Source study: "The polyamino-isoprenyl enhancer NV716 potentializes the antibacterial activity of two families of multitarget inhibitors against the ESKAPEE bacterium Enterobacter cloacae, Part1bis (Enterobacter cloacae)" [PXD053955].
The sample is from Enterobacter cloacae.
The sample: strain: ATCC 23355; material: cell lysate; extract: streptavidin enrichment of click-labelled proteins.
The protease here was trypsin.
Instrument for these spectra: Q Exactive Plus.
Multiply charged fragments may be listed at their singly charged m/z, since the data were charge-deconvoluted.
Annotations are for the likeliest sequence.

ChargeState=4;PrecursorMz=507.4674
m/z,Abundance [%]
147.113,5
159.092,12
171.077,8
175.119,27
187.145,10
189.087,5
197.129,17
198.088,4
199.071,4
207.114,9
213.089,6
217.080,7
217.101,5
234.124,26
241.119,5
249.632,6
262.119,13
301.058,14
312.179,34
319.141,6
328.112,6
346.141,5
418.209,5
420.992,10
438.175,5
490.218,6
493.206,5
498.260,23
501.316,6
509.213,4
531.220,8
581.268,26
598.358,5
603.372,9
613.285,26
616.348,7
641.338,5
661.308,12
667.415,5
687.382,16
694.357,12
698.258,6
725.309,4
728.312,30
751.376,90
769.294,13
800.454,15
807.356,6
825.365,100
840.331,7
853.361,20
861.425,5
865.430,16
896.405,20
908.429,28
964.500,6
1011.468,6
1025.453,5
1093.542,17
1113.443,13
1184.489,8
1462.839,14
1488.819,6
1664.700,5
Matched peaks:
- y1, 175.119
- y2, 312.179
- y3, 498.260
- y3(2+), 249.632
- y4, 613.285
- y5, 728.312
- y6, 825.365
- y7, 896.405
- y8, 1025.453
- y14, 1664.700
- y3-NH3(2+), 241.119
- y6-H2O, 807.356
- b2-H2O, 198.088
- b2-NH3, 199.071
- b3-NH3, 346.141
- b5-H2O, 531.220
- b7-H2O, 725.309
- b8-H2O, 853.361
- b10-H2O, 1113.443
- b11-H2O, 1184.489
- internal PD, 213.089
- internal PDD, 328.112
- internal DGHQ, 438.175
- Imm-W, 159.092
Call: QSFADGHQMEAPDDWHR 99%
Modifications: none
Calculated mass: 2025.8388 Da
Mass error: +0.8 ppm
Intensity explained: 44%
Bond coverage: 9 of 16
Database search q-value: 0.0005
Observed mass: 2025.840 Da